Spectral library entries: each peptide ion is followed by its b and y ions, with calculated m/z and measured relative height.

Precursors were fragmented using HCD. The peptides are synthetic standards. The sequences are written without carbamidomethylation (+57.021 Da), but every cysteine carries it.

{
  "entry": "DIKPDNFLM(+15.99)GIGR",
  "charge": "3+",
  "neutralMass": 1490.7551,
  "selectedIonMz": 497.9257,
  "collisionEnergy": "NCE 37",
  "mzs": [830.404,683.336,662.365,569.293,549.281,402.246,357.213,345.224,331.686,275.144,232.140,229.118,175.119],
  "intensities": [21.7,37.7,13.0,7.2,79.7,100.0,2.9,8.7,1.4,4.3,20.3,5.8,14.5],
  "ann": ["b7","b6","y6","b5","y5","y4","b3","y3","y6++","y5++","y2","b2","y1"]
}

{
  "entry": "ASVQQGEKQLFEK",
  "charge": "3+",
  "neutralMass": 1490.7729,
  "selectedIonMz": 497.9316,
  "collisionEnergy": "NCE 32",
  "mzs": [1234.643,1106.584,978.525,921.504,792.461,710.875,700.326,667.359,664.366,617.825,608.820,571.283,553.796,536.308,489.766,423.224,396.734,276.155,258.145,159.076,147.113],
  "intensities": [5.1,22.0,40.7,5.1,15.3,100.0,1.7,93.2,13.6,55.9,88.1,3.4,25.4,16.9,16.9,27.1,5.1,23.7,23.7,40.7,33.9],
  "ann": ["y10","y9","y8","y7","y6","y12++","b7","y11++","y5","y10++","b11++","b6","y9++","y4","y8++","y3","y6++","y2","b3","b2","y1"]
}

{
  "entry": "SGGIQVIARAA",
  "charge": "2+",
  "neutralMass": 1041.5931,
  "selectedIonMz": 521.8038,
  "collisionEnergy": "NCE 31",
  "mzs": [898.547,882.516,728.441,655.377,600.383,542.293,501.314,443.225,441.761,388.230,364.724,317.193,315.166,251.161,202.082,161.092,145.061],
  "intensities": [2.0,2.0,100.0,4.0,75.0,11.0,75.0,12.0,6.0,37.0,5.0,10.0,24.0,2.0,24.0,4.0,6.0],
  "ann": ["y9","b9","y7","b7","y6","b6","y5","b5","b9++","y4","y7++","y3","b4","y5++","b3","y2","b2"]
}

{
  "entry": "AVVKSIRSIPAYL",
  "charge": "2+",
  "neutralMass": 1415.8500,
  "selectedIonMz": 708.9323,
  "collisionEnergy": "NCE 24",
  "mzs": [1147.683,1122.699,1019.588,954.609,643.385,623.880,574.345,561.853,526.335,477.808,463.255,295.165,270.181,171.113],
  "intensities": [13.3,13.3,26.7,66.7,80.0,33.3,20.0,46.7,13.3,6.7,100.0,40.0,13.3,26.7],
  "ann": ["y10","b11","y9","b9","b12++","y11++","y10++","b11++","b10++","b9++","y4","y2","b3","b2"]
}

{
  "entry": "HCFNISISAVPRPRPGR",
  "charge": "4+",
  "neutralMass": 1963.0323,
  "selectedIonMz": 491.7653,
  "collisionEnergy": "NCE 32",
  "mzs": [760.444,759.324,703.423,672.292,646.881,613.803,609.665,603.365,582.347,559.208,556.322,546.823,507.299,503.307,467.788,445.165,431.590,418.254,402.579,380.166,364.884,336.650,329.193,298.097,280.108,175.119],
  "intensities": [16.0,16.0,14.0,29.0,98.0,4.0,14.0,63.0,6.0,63.0,8.0,100.0,4.0,23.0,10.0,9.0,13.0,14.0,13.0,7.0,17.0,3.0,7.0,28.0,18.0,18.0],
  "ann": ["y14++","b6","y13++","b5","y12++","b11++","y16+++","y11++","y5","b4","y15+++","y10++","y14+++","y9++","y8++","b3","y12+++","y7++","y11+++","b6++","y10+++","b5++","y3","b2","b4++","y1"]
}

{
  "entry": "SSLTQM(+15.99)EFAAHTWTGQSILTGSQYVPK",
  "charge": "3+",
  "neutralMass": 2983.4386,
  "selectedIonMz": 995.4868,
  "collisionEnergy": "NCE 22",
  "mzs": [1371.147,1349.152,1321.613,1298.629,1234.599,1192.657,1161.082,1104.026,1096.560,1053.502,992.541,940.408,896.902,879.457,778.409,244.166],
  "intensities": [57.1,14.3,28.6,28.6,42.8,14.3,14.3,14.3,14.3,28.6,85.7,28.6,28.6,57.1,42.8,100.0],
  "ann": ["b25++","y24++","b24++","y23++","y22++","y11","y21++","b20++","y20++","b19++","y9","b8","b16++","y8","y7","y2"]
}

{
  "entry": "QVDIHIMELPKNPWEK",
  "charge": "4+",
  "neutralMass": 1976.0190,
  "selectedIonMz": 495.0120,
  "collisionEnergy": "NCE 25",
  "mzs": [898.478,761.398,692.868,673.330,636.326,616.994,583.971,570.806,559.287,545.629,507.934,506.285,462.235,449.743,280.147,276.155,147.113],
  "intensities": [6.2,6.2,18.8,9.4,15.6,12.5,100.0,6.2,15.6,40.6,31.2,9.4,3.1,28.1,6.2,3.1,6.2],
  "ann": ["y7","y12++","y11++","y5","y10++","y15+++","y14+++","y9++","y4","y13+++","y12+++","y8++","y3","y7++","y4++","y2","y1"]
}

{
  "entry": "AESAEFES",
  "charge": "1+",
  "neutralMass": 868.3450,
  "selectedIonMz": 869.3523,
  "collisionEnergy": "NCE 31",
  "mzs": [764.310,635.267,488.199,382.161,359.156,288.119,235.092,201.087],
  "intensities": [7.0,18.0,40.0,14.0,35.0,100.0,11.0,69.0],
  "ann": ["b7","b6","b5","y3","b4","b3","y2","b2"]
}

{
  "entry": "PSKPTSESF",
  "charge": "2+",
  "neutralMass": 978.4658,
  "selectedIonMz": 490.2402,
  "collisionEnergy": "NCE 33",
  "mzs": [882.420,814.394,795.388,727.362,667.293,598.320,511.287,407.701,364.185,313.187,299.663,253.118,185.092,166.086],
  "intensities": [31.0,15.0,11.0,18.0,29.0,5.0,3.0,16.0,11.0,32.0,2.0,74.0,12.0,100.0],
  "ann": ["y8","b8","y7","b7","y6","b6","b5","b8++","b7++","b3","b6++","y2","b2","y1"]
}

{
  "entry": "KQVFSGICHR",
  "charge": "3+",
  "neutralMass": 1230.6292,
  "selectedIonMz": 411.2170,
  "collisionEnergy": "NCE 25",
  "mzs": [920.466,876.414,760.435,729.346,647.351,642.314,590.330,585.293,552.274,503.298,488.245,472.209,438.711,365.177,356.229,321.661,312.178,295.668,293.150,257.161,236.608,175.119,156.593],
  "intensities": [1.0,17.0,7.0,24.0,34.0,20.0,3.0,10.0,9.0,7.0,18.0,100.0,15.0,13.0,9.0,10.0,20.0,1.0,8.0,2.0,19.0,13.0,3.0],
  "ann": ["b8","y7","b7","y6","b6","y5","b5","y4","y9++","b4","y8++","y3","y7++","y6++","b3","y5++","y2","b5++","y4++","b2","y3++","y1","y2++"]
}

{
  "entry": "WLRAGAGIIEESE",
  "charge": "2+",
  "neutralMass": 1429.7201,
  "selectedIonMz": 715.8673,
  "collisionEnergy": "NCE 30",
  "mzs": [1283.674,1244.648,1196.642,1131.564,1067.600,938.557,825.473,712.389,655.367,642.341,606.262,598.825,584.330,534.303,527.309,493.178,469.782,456.272,413.240,364.135,300.171,235.092,148.060],
  "intensities": [4.0,3.0,38.0,9.0,56.0,78.0,100.0,16.0,9.0,3.0,6.0,6.0,3.0,16.0,2.0,7.0,13.0,11.0,15.0,9.0,3.0,86.0,48.0],
  "ann": ["b12","y12","b11","y11","b10","b9","b8","b7","b6","b12++","y5","b11++","b5","b10++","b4","y4","b9++","b3","b8++","y3","b2","y2","y1"]
}

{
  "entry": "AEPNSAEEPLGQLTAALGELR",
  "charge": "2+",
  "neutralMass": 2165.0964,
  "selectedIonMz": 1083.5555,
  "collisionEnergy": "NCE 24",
  "mzs": [1754.928,1667.896,1596.859,1467.817,1437.686,1338.774,1336.638,1223.554,1128.637,1071.616,1038.474,983.516,943.557,830.473,828.337,729.425,699.294,658.388,587.351,570.252,499.215,474.267],
  "intensities": [3.0,3.0,9.0,14.0,3.0,51.0,3.0,3.0,12.0,4.0,6.0,100.0,7.0,8.0,19.0,5.0,8.0,10.0,6.0,6.0,9.0,12.0],
  "ann": ["y17","y16","y15","y14","b14","y13","b13","b12","y11","y10","b10","y19++","y9","y8","b8","y7","b7","y6","y5","b6","b5","y4"]
}

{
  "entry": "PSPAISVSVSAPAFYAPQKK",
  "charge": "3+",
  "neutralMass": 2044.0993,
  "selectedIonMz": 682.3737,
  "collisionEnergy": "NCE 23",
  "mzs": [1207.647,1120.615,1049.578,996.536,974.531,952.525,931.015,925.499,882.488,881.488,846.970,790.428,746.912,739.398,734.420,697.377,653.861,652.366,604.327,571.356,560.811,553.298,525.293,500.319,466.266,441.248,353.182,185.092,147.113],
  "intensities": [8.9,4.4,42.2,6.7,15.6,6.7,100.0,2.2,15.6,8.9,24.4,48.9,13.3,4.4,11.1,24.4,6.7,8.9,11.1,6.7,8.9,4.4,51.1,13.3,26.7,4.4,15.6,48.9,2.2],
  "ann": ["y11","y10","y9","b11","y19++","y8","y18++","b10","y17++","y7","y16++","y15++","y14++","b8","y6","y13++","y12++","b7","y11++","y5","y10++","b6","y9++","y4","b5","y7++","b4","b2","y1"]
}

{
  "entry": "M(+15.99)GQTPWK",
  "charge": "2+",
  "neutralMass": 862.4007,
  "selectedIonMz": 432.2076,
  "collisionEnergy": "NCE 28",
  "mzs": [716.373,659.351,531.293,434.170,430.245,333.192,333.123,205.064,147.113],
  "intensities": [68.0,22.0,70.0,17.0,100.0,38.0,19.0,21.0,90.0],
  "ann": ["y6","y5","y4","b4","y3","y2","b3","b2","y1"]
}